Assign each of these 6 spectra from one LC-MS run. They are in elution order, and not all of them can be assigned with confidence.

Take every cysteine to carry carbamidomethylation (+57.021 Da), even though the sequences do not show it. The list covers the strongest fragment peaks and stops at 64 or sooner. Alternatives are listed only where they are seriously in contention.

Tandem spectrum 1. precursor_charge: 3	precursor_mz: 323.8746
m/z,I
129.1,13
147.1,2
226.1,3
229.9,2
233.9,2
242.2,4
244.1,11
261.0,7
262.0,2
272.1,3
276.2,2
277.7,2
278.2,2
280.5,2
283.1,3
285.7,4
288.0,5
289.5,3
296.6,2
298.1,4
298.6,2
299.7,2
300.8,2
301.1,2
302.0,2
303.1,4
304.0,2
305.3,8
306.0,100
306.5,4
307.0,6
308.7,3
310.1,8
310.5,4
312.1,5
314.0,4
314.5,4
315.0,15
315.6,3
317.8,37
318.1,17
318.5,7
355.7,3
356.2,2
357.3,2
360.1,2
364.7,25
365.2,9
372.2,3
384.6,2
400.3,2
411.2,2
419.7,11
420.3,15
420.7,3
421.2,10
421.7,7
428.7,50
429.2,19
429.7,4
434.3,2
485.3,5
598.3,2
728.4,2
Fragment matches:
- 428.7: y7 2+
- 317.8: parent-H2O 3+
- 364.7: y6 2+
- 129.1: y1-H2O
- 419.7: y7-H2O 2+
- 244.1: y2
- 242.2: b2
- 372.2: y3
- 357.3: b3
- 598.3: b5
- 728.4: y6
What it could be: {"IKDQLKPK": "99%"}
Molecular formula: C44H80N12O12; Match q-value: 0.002; Precursor neutral mass: 968.602 Da

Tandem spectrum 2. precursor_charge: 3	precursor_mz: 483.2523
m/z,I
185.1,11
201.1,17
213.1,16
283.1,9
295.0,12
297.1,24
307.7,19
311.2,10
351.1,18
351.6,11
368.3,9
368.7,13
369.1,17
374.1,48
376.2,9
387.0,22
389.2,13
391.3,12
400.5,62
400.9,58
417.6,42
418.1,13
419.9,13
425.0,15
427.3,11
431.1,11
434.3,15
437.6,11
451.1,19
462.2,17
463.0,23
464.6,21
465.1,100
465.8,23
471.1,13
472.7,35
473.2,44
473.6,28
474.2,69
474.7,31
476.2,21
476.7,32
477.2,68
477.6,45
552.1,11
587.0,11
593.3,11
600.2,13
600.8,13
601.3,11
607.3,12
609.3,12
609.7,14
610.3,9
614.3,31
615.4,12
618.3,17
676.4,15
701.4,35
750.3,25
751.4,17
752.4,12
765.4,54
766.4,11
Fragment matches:
- 374.1: b7 2+
- 477.6: parent-H2O 3+
- 417.6: b8 2+
- 701.4: y7
- 614.3: y6
- 387.0: y8 2+
- 618.3: y12 2+
- 213.1: b2
- 676.4: b6
- 615.4: y6 iso1
- 185.1: a2
What it could be: {"LVADNYASPELGAK": "90%"}
Molecular formula: C64H102N16O22; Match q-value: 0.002; Precursor neutral mass: 1446.735 Da

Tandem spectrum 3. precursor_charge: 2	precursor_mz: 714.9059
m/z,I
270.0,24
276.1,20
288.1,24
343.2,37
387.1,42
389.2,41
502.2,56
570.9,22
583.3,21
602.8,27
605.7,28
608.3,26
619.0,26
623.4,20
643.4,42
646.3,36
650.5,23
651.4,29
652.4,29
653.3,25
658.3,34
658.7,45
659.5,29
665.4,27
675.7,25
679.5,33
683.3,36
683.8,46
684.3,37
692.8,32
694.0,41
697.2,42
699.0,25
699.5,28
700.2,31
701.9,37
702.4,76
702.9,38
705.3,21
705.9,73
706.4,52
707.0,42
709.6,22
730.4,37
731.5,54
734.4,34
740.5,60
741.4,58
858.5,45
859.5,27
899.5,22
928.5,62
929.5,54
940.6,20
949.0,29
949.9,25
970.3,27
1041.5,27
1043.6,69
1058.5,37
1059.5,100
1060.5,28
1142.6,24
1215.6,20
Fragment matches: nothing assigned
What it could be: not identified
Precursor neutral mass: 1427.797 Da

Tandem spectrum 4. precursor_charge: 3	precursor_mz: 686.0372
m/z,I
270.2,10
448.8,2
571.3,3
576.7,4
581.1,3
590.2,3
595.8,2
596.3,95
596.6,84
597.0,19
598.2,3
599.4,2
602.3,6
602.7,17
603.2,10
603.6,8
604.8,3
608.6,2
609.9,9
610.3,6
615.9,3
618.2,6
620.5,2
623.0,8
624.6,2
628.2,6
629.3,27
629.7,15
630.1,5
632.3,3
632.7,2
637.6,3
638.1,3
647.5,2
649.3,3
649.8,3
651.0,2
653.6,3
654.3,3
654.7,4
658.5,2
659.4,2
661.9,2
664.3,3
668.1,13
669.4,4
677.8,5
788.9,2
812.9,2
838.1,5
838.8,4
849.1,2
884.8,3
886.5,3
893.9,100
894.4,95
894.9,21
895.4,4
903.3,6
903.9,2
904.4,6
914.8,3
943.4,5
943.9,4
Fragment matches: nothing assigned
What it could be: no reliable match
Precursor neutral mass: 2055.090 Da

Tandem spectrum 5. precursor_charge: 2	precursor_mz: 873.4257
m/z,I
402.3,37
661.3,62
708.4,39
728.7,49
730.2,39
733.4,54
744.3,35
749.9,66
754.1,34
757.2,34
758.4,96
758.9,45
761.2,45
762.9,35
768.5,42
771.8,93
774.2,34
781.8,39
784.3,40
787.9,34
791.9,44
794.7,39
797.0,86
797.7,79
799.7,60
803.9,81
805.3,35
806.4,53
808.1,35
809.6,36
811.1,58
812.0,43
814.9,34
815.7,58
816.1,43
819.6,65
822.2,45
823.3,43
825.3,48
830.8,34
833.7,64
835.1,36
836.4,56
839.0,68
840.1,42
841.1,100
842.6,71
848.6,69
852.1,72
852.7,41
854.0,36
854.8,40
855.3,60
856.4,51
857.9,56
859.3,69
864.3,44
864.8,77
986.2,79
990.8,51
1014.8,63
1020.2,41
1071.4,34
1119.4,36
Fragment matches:
- 864.8: parent-H2O 2+
- 661.3: y5
- 774.2: y6
What it could be: {"AIEEGTLEEIEEEVR": "45%"}
Precursor neutral mass: 1744.837 Da

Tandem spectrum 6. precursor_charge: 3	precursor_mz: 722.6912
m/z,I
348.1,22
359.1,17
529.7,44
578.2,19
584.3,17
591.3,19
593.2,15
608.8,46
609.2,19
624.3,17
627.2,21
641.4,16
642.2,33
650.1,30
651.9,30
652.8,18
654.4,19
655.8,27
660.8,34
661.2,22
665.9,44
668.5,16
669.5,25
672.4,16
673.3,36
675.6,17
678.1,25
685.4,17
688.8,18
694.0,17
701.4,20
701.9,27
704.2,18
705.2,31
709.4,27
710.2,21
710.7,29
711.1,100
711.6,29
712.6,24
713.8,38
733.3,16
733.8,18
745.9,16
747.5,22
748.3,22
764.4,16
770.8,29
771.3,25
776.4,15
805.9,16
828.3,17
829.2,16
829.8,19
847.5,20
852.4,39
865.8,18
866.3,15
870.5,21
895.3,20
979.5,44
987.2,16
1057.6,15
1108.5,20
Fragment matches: nothing assigned
What it could be: none found
Precursor neutral mass: 2165.052 Da

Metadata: The sample was sourced from Mus musculus. The sample: material: retina. The digesting enzyme was trypsin. Fragment spectra were generated by CID and measured on Orbitrap Eclipse. Fragment tolerance: 0.5 m/z.